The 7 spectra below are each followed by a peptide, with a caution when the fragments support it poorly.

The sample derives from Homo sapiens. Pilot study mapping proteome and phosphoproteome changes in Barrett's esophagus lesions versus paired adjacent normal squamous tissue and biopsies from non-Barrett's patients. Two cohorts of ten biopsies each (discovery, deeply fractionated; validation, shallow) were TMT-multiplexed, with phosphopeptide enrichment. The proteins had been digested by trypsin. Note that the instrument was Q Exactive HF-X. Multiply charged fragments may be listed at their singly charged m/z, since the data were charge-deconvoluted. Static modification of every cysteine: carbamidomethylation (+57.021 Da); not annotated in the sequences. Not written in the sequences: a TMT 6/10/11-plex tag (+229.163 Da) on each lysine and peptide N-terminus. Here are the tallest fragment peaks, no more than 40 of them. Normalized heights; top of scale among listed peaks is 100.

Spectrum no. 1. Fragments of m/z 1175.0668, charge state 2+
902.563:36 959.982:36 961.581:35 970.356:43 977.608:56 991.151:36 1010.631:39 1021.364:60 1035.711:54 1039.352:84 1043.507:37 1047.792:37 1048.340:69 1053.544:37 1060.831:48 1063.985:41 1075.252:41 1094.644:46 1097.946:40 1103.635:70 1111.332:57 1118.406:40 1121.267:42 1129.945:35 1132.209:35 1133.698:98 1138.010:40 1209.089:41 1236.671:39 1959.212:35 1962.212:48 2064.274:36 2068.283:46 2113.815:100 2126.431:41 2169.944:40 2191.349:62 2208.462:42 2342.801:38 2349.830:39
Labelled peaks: nothing assigned
Possible identities:
- MQEQQQAAYCVIQTEHR (0.60)

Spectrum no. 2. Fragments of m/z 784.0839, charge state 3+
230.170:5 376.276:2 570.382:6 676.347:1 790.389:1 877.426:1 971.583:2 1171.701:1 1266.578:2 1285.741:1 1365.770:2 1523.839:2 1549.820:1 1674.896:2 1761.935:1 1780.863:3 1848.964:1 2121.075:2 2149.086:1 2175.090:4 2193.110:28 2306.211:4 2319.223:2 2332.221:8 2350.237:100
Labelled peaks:
230.170,cleaved tag
376.276,y1
570.382,y3
676.347,b6
790.389,b8
877.426,b9
971.583,y7
1171.701,y9
1266.578,b13
1285.741,y10
1674.896,y15
1761.935,y16
1780.863,b18
1848.964,y17
2350.237,precursor
Possible identities:
- GGGTSSGGSSTNSLTGSRPPK (0.90)

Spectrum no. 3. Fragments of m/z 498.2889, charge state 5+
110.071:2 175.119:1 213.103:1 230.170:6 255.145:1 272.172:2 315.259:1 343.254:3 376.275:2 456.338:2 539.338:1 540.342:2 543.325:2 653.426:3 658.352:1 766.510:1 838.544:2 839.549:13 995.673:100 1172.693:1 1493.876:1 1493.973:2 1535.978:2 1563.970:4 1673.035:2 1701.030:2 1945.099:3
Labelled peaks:
110.071,imm H
175.119,y1
230.170,cleaved tag
255.145,y2-NH3
272.172,y2
543.325,y5
658.352,y6
1535.978,a7
1563.970,b7
1673.035,a8
1701.030,b8
1945.099,b10
Possible identities:
- TFEELKKHEDSAIPR (0.90)

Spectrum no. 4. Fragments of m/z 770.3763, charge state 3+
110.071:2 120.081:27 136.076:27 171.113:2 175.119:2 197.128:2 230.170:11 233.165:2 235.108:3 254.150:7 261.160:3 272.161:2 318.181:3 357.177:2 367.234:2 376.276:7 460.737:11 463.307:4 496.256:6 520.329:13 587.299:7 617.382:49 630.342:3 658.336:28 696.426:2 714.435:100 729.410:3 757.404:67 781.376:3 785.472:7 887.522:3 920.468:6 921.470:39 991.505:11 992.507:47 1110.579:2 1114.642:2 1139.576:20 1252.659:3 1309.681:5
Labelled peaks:
120.081,imm F
136.076,imm Y
175.119,y1
230.170,cleaved tag
781.376,b4
Possible identities:
- QM[+15.9949]FEPVSCTFTYLLGDR (0.60)

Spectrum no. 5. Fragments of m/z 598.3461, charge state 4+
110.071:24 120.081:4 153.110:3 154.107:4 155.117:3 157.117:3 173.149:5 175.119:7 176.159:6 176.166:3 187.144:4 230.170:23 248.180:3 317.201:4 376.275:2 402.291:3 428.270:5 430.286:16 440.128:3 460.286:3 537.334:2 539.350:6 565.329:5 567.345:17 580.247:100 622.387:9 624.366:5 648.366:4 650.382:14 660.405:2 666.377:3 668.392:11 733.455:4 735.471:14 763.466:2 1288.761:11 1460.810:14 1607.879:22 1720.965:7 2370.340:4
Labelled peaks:
110.071,imm H
120.081,imm F
175.119,y1
230.170,cleaved tag
317.201,b1
402.291,a2
430.286,b2
460.286,y4
539.350,a3
567.345,b3
650.382,b4-H2O
660.405,y6
668.392,b4
763.466,b5-H2O
Possible identities:
- SLHTLFGDKLCTVATLR (0.90)

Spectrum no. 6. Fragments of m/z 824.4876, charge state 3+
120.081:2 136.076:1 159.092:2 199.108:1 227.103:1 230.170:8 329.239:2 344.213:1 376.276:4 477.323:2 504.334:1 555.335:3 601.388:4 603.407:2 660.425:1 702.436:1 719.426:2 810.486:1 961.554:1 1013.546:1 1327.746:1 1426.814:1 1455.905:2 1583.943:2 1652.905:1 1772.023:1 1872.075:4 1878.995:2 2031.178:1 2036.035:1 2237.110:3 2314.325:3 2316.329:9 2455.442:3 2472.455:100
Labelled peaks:
159.092,imm W
230.170,cleaved tag
344.213,b1
376.276,y1
504.334,y3
601.388,y4
702.436,y5
1583.943,b10
Possible identities:
- NVEVIELAKEWTPAGK (0.90)

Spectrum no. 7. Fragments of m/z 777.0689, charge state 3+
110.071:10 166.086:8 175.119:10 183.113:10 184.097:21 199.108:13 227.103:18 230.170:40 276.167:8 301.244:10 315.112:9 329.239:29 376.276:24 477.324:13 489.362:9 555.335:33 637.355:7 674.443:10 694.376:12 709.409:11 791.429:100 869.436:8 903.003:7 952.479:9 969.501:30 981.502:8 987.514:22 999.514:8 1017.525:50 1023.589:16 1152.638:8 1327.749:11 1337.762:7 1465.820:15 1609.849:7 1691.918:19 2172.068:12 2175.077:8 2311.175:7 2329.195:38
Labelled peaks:
175.119,y1
230.170,cleaved tag
276.167,y2
1023.589,b5
1152.638,b6
1609.849,b10
2329.195,precursor
Possible identities:
- SFKSDEVTQEISDETR (0.90)